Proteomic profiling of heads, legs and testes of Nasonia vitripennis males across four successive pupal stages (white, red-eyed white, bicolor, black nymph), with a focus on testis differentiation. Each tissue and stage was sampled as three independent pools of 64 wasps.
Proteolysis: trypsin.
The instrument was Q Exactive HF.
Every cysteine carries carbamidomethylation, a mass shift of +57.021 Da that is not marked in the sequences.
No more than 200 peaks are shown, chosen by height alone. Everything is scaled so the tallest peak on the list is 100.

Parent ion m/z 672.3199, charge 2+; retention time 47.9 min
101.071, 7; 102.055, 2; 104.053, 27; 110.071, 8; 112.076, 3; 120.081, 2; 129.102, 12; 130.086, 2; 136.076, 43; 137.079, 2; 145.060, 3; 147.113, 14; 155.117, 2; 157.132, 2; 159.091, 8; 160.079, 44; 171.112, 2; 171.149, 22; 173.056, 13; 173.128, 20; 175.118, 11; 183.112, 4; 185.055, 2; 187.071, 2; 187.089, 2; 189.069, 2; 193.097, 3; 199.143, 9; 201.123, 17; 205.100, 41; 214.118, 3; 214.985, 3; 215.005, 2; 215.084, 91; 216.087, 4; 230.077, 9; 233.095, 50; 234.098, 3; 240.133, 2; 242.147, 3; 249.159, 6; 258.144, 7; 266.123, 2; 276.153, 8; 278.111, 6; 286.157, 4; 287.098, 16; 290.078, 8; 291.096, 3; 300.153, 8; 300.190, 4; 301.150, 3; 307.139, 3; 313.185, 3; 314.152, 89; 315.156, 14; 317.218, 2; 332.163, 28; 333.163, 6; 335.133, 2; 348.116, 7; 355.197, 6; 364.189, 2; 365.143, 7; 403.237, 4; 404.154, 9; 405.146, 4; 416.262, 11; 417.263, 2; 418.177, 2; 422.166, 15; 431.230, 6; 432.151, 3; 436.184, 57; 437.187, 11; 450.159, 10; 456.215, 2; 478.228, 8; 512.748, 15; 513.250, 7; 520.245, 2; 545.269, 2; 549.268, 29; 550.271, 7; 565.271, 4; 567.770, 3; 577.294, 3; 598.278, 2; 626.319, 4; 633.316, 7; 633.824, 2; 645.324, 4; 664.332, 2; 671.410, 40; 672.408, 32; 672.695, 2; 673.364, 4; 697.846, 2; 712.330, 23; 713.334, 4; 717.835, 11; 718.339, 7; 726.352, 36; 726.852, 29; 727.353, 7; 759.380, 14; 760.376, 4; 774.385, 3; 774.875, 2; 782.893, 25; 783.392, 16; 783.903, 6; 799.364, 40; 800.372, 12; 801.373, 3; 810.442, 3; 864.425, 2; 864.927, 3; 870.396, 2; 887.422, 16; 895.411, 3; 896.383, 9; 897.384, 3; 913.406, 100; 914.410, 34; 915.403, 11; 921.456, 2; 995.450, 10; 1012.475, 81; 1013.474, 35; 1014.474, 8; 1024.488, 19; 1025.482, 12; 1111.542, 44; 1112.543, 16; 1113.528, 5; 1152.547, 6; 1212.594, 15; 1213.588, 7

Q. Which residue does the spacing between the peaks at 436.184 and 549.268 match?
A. Subtraction gives 113.084, which matches the residue mass of leucine or isoleucine (L/I) (113.084).

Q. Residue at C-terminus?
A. K, that is, lysine.

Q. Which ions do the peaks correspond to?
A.
m/z 102.055: immonium E
m/z 104.053: immonium M
m/z 129.102: y1-H2O
m/z 130.086: y1-NH3
m/z 136.076: immonium Y
m/z 137.079: immonium Y M+1
m/z 147.113: y1
m/z 171.149: int(VV-CO)
m/z 173.128: int(TV-CO)
m/z 183.112: int(TV-H2O)
m/z 199.143: int(VV)
m/z 201.123: int(TV)
m/z 205.100: a2
m/z 214.118: int(VN)
m/z 215.084: b2-H2O
m/z 216.087: b2-H2O M+1
m/z 233.095: b2
m/z 234.098: b2 M+1
m/z 258.144: y2-H2O
m/z 276.153: y2
m/z 290.078: int(CE)
m/z 300.190: int(TVV)
m/z 301.150: int(VNS)
m/z 313.185: int(VVN)
m/z 314.152: b3-H2O
m/z 315.156: b3-H2O M+1
m/z 332.163: b3
m/z 333.163: b3 M+1
m/z 364.189: int(SYI)
m/z 365.143: int(NSY)
m/z 403.237: a4
m/z 418.177: y3-H2O
m/z 431.230: b4
m/z 436.184: y3
m/z 437.187: int(YIC)
m/z 478.228: int(NSYI)
m/z 545.269: b5
m/z 549.268: y4
m/z 550.271: y4 M+1
m/z 712.330: y5
m/z 713.334: y5 M+1
m/z 799.364: y6
m/z 800.372: y6 M+1
m/z 801.373: y6 M+2
m/z 896.383: y7-NH3
m/z 897.384: y7-NH3 M+1
m/z 913.406: y7
m/z 914.410: y7 M+1
m/z 995.450: y8-NH3
m/z 1012.475: y8
m/z 1013.474: y8 M+1
m/z 1014.474: y8 M+2
m/z 1111.542: y9
m/z 1112.543: y9 M+1
m/z 1212.594: y10
m/z 1213.588: y10 M+1

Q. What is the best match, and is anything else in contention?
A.
1) MTVVNSYICEK (near certain, 99%)

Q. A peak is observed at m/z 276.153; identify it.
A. The peak at m/z 276.153 is the ion y2, which here means the last 2 residues (EK), charge 1+.

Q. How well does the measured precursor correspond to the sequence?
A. The calculated m/z is 672.3203, so the error is -0.6 ppm.